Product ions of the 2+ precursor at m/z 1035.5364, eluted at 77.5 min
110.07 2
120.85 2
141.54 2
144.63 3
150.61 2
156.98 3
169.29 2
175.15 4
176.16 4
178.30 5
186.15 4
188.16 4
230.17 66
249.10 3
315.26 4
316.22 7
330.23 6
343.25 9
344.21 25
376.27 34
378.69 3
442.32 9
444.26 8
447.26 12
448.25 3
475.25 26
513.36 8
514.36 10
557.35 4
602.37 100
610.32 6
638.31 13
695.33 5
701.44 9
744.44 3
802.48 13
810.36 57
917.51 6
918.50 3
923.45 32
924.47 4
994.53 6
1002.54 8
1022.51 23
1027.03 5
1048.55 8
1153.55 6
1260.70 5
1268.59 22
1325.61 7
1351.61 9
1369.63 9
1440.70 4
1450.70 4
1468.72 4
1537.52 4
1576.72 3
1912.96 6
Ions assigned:
| m/z | ion |
|---|---|
| 230.17 | intact tag |
| 316.22 | a1 |
| 344.21 | b1 |
| 376.27 | y1 |
| 447.26 | a2 |
| 475.25 | b2 |
| 602.37 | y3 |
| 610.32 | a3 |
| 638.31 | b3 |
| 695.33 | b4 |
| 701.44 | y4 |
| 802.48 | y5 |
| 810.36 | b5 |
| 917.51 | y6 |
| 923.45 | b6 |
| 1022.51 | b7 |
| 1048.55 | y7 |
| 1153.55 | b8 |
| 1260.70 | y9 |
| 1268.59 | b9 |
| 1351.61 | b10-18 |
| 1369.63 | b10 |
| 1450.70 | b11-18 |
Candidates, best first:
- [TMT6plex]-NMYGDLVMDTVPEK[TMT6plex] | 0.99
Formula: C85[13C]8H150N18[15N]2O28S2 | Precursor error: +0.2 ppm | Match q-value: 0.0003

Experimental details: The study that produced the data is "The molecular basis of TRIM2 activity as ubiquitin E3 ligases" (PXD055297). Organisms in this study: Homo sapiens and Mus musculus. Sample details: method: TMT isobaric labelling, high pH reversed-phase fractionation, nanoLC-MS/MS DDA; fraction: fraction 11. Peptides were produced with trypsin as the protease. Fragmented by HCD.